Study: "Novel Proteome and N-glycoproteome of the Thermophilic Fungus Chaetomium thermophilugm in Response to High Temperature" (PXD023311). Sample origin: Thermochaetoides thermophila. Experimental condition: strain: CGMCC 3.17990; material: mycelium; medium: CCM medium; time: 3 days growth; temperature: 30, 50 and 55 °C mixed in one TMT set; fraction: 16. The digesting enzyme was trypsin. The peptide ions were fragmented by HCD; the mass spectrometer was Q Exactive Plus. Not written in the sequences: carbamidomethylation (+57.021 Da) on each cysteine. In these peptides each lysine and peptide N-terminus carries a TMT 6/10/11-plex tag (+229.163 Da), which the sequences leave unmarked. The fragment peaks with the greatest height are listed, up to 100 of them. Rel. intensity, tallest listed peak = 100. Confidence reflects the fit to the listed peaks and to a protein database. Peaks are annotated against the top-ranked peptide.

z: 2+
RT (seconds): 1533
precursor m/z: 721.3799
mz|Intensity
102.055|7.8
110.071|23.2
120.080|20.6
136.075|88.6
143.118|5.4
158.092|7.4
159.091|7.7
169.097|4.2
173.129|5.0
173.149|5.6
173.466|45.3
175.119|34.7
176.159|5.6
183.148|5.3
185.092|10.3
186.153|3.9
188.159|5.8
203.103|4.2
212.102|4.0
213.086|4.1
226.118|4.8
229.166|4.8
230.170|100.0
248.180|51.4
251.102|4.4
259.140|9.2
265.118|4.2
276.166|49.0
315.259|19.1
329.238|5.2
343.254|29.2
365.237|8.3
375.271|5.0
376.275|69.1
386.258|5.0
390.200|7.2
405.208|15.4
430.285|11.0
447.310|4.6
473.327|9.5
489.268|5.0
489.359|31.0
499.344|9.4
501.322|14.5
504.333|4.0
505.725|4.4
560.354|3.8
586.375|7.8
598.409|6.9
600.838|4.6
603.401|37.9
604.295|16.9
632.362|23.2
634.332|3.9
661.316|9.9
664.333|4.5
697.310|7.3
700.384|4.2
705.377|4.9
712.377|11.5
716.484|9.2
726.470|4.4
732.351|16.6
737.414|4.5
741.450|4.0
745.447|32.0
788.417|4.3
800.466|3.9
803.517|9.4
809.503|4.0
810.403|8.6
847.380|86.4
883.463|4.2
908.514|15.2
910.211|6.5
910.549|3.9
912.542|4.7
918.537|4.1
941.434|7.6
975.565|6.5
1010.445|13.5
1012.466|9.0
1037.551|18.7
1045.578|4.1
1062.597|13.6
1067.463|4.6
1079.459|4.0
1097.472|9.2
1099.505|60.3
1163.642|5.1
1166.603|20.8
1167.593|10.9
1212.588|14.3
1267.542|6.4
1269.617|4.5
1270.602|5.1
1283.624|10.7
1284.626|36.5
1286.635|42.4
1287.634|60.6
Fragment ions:
| m/z | ion |
|---|---|
| 175.119 | y1 |
| 276.166 | y2 |
| 405.208 | y3 |
| 697.310 | y5 |
| 810.403 | y6 |
| 941.434 | y7 |
| 1012.466 | y8 |
| 1099.505 | y9 |
| 343.254 | b1 |
| 430.285 | b2 |
| 501.322 | b3 |
| 632.362 | b4 |
| 745.447 | b5 |
| 908.514 | b6 |
| 1037.551 | b7 |
| 1166.603 | b8 |
| 158.092 | y1-NH3 |
| 259.140 | y2-NH3 |
| 315.259 | a1 |
| 473.327 | a3 |
| 712.377 | parent-H2O++ |
| 102.055 | immonium E |
| 136.075 | immonium Y |
| 230.170 | tag ion |
Peptide: ISAMIYEETR - 99%
Modifications: only the fixed ones
Chemical formula: C60[13C]4H105N14[15N]O20S
Theoretical neutral mass: 1440.7486 Da
Precursor error: -2.3 ppm
Matched intensity: 40%
From protein: Histone H4 (CTHT_0002990, G0RZH6)
Taxon: Chaetomium thermophilum
Neutral mass: 1440.745 Da
Residues whose order the peaks leave open: none